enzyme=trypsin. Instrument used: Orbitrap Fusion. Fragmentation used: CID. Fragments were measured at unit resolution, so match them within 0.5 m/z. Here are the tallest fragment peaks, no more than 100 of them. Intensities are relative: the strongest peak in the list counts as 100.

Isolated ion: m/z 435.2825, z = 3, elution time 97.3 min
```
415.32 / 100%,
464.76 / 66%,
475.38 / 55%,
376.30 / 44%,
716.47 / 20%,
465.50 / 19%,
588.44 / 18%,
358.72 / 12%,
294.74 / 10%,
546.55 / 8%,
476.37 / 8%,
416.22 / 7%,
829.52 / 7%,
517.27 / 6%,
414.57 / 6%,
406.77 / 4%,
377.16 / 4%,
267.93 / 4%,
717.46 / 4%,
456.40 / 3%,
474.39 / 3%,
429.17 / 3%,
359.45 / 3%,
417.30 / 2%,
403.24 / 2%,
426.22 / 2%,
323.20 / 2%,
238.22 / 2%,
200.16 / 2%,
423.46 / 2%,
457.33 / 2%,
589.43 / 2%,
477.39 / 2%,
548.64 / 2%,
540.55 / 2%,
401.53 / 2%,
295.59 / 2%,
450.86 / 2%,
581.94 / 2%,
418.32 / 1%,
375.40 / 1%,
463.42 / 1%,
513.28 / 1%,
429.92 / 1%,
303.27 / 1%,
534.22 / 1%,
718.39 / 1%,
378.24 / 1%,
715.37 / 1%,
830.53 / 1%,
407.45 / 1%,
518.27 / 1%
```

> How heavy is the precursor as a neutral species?
1302.826 Da, found by subtracting 1.00728 from the m/z and multiplying the difference by 3.

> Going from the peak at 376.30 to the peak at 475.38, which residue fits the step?
Subtraction gives 99.08, which matches the residue mass of valine (V) (99.07).

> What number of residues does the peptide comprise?
Residues: 7.

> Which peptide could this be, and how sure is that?
1. (+229.16)-FPLELVK(+229.16)	good

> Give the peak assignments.
y1	376.30
y2	475.38
y3	588.44
y3^2	294.74
y4^2	359.45
b2	474.39
b4	716.47
b4^2	358.72
b5	829.52
b5^2	415.32
b6^2 or y6^2	464.76
y2 13C	476.37
y3 13C	589.43

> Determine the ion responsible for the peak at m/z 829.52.
mz=829.52; ion=b5; description=the first 5 residues (FPLEL), charge 1+